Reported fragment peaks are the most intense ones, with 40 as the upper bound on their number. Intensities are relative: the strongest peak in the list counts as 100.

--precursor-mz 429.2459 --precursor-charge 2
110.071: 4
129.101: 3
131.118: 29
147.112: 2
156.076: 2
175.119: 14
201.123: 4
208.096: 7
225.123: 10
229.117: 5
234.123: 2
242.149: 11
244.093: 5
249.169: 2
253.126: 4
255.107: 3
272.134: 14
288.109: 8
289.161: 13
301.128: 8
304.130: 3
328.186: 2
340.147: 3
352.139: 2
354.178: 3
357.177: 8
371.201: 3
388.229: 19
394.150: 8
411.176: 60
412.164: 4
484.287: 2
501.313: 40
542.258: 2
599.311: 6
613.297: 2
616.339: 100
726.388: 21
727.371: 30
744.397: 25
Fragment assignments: {"175.119": "y1", "201.123": "int. DL-CO", "225.123": "b2-NH3", "229.117": "int. DL", "242.149": "b2", "244.093": "int. QD", "272.134": "y2-NH3", "289.161": "y2", "328.186": "int. DLV", "340.147": "b3-NH3", "357.177": "b3", "371.201": "y3-NH3", "388.229": "y3", "484.287": "y4-NH3", "501.313": "y4", "599.311": "y5-NH3", "616.339": "y5", "726.388": "y6-H2O", "727.371": "y6-NH3", "744.397": "y6"}
Assignment: LQDLVNR
Confidence: 0.99
Chemical formula: C36H64N12O12
Intensity explained: 68%

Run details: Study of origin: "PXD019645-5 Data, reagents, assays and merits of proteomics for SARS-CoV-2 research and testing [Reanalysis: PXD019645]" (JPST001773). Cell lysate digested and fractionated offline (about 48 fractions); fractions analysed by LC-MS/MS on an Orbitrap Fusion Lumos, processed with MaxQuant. The protein sample was treated with trypsin for digestion. Acquisition was done on Orbitrap Fusion Lumos.